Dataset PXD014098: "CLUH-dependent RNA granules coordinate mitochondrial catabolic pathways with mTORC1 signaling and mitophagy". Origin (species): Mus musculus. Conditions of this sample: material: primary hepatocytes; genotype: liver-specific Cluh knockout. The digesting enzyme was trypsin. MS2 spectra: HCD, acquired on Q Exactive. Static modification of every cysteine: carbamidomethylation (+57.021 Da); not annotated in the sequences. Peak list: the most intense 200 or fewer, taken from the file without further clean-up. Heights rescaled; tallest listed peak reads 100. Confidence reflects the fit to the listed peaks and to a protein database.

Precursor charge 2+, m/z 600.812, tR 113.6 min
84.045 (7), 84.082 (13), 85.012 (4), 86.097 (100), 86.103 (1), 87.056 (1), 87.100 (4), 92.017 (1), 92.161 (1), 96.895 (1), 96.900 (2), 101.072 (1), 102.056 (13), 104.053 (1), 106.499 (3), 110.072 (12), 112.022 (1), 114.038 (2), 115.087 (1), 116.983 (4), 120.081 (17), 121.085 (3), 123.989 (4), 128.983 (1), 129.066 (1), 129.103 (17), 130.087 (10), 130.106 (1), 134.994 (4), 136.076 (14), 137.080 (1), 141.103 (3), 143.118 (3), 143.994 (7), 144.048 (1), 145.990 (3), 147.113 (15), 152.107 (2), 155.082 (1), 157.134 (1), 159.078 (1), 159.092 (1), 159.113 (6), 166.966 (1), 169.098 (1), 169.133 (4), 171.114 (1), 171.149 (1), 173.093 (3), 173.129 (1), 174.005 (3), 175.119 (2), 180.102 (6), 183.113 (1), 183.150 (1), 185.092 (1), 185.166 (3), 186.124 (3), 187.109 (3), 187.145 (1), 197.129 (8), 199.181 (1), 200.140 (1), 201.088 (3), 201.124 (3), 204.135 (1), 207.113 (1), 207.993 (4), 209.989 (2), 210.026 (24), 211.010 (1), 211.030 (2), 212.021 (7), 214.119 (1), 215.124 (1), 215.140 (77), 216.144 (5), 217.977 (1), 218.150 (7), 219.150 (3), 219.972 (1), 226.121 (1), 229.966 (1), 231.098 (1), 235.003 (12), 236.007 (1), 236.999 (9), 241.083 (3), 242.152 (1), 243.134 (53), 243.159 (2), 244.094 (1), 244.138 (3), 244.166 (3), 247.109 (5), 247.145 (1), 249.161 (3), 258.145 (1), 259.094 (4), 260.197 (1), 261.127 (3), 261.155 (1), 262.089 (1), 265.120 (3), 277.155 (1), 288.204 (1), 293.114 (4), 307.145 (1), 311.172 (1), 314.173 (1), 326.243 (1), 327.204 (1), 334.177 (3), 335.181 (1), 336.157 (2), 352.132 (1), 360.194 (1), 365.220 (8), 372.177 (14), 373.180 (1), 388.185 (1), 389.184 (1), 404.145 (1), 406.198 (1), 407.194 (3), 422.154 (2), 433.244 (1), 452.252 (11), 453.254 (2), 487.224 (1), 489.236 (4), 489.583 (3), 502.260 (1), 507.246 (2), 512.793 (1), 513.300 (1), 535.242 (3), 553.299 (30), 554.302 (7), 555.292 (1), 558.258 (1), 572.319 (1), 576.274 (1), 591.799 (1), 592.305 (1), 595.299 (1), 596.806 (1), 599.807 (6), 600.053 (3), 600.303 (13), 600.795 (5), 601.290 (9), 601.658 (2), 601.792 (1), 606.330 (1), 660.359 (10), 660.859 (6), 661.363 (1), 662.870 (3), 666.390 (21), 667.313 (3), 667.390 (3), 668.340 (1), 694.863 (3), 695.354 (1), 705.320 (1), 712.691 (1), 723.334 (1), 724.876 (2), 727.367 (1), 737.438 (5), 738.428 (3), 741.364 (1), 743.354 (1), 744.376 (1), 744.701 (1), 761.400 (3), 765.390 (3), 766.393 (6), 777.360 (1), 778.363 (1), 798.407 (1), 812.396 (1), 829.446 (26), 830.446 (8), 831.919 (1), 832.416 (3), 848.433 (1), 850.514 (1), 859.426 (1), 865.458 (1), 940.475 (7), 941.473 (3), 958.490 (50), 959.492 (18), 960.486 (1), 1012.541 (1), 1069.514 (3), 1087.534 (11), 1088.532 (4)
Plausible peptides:
  LQ(+0.98)EYITSFAK - 0.99
Modifications: deamidation on Q2; Monoisotopic mass: 1199.6074 Da; Intensity explained: 62%; Organism: Mus musculus; Precursor neutral mass: 1199.609 Da; Order not shown by the fragments: none
Identified fragments:
mz,ion
86.097,imm. L/I
215.140,a2
243.134,b2
958.490,y8
553.299,y5
829.446,y7
666.390,y6
959.492,y8 M+1
129.103,y1-H2O
120.081,imm. F
147.113,y1
372.177,b3
136.076,imm. Y
84.082,imm. K-NH3
102.056,imm. E
452.252,y4
1087.534,y9
130.087,y1-NH3
830.446,y7 M+1
365.220,y3
218.150,y2
940.475,y8-H2O
84.045,imm. E-H2O
554.302,y5 M+1
216.144,a2 M+1
87.100,imm. L/I M+1
259.094,Q(+0.98)E internal
1088.532,y9 M+1
293.114,EY internal
1069.514,y9-H2O
941.473,y8-H2O M+1
244.138,b2 M+1
667.390,y6 M+1
201.124,y2-NH3
265.120,EY-CO internal
535.242,b4
241.083,Q(+0.98)E-H2O internal
121.085,imm. F M+1
407.194,TSFA internal
507.246,a4
453.254,y4 M+1
422.154,Q(+0.98)EY internal
336.157,TSF internal
200.140,y2-H2O
404.145,Q(+0.98)EY-H2O internal
277.155,y5^2
231.098,Q(+0.98)E-CO internal
373.180,b3 M+1
388.185,EYI-H2O internal
137.080,imm. Y M+1
130.106,y1-H2O M+1
406.198,EYI internal